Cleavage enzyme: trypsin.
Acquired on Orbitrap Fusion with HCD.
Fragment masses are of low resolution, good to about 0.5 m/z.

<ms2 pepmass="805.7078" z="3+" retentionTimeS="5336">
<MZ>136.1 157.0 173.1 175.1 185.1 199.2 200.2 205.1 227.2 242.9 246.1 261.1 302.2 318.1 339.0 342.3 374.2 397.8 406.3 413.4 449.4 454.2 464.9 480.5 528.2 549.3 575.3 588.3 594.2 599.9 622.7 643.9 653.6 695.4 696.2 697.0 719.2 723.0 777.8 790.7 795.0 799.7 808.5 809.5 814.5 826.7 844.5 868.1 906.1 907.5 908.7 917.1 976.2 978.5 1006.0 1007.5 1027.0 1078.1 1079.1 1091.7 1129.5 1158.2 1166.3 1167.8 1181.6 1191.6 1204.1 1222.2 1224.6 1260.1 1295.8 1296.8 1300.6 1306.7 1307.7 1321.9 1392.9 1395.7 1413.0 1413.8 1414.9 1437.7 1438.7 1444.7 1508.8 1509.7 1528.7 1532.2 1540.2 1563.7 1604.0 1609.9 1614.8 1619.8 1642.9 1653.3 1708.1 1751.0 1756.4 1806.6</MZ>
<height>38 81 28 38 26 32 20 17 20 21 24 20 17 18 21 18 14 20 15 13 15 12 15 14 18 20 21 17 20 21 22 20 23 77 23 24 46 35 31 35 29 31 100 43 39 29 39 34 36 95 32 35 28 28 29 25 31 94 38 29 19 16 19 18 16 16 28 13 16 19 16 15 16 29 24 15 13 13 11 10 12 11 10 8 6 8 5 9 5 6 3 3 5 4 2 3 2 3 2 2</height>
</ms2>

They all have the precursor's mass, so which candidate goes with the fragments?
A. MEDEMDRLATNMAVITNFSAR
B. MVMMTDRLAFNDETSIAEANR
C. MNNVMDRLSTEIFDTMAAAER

Candidate A, MEDEMDRLATNMAVITNFSAR. Matches among the b and y ions: 18 for A, 7 for B and 4 for C.

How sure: 99%
Explained peaks: y1 +R (175.1), y2 +A (246.1), y4 +FS (480.5), y5 +N (594.2), y6 +T (695.4), y7 +I (808.5), y8 +V (907.5), y9 +A (978.5), y13 (1395.7), y19^2 (1078.1), b2 +ME (261.1), b12 (1437.7), b7^2 or y8^2 (454.2), b12^2 or y19^3 (719.2), b11 or y12-H2O (1306.7), precursor-H2O^3 (799.7), y6 M+1 (696.2), y7 M+1 (809.5), y8 M+1 (908.7), b12 M+1 (1438.7)